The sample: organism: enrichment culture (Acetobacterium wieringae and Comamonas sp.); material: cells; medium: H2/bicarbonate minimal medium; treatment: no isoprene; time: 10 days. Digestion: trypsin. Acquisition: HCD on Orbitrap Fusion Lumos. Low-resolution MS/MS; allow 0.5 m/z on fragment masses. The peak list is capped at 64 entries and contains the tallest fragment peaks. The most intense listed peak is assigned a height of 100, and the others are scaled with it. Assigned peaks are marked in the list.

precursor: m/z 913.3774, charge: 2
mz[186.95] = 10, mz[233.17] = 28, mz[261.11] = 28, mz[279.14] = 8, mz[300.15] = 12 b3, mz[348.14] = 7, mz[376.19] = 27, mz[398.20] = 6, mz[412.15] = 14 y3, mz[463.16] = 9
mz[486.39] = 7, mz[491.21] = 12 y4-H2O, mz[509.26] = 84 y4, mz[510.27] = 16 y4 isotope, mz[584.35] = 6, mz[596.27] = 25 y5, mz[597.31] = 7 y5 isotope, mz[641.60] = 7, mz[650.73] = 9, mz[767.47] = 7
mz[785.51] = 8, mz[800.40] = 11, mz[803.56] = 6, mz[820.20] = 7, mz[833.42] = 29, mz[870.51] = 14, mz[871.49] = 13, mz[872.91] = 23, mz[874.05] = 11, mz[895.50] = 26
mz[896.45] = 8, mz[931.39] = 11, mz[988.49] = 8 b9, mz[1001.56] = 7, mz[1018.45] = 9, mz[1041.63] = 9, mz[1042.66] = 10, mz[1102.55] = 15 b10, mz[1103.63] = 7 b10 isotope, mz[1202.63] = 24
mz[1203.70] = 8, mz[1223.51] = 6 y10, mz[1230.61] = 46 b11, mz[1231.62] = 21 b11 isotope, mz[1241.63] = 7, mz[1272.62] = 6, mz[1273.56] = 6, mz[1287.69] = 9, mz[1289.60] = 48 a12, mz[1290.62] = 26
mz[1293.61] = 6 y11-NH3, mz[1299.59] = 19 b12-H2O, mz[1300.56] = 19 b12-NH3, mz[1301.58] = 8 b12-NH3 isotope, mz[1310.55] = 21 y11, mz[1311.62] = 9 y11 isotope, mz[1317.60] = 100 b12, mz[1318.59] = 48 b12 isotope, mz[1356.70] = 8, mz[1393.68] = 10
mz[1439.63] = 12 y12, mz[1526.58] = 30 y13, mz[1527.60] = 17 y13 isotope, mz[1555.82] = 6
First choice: DAISESDRNNQSPYDD (prob. 99%)
Mods: none | Theoretical neutral mass: 1824.7398 Da | Precursor error: +0.2 ppm | Share of listed intensity explained: 56% | Cleavages seen: 9 of 15 | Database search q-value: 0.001 | Measured neutral mass: 1824.740 Da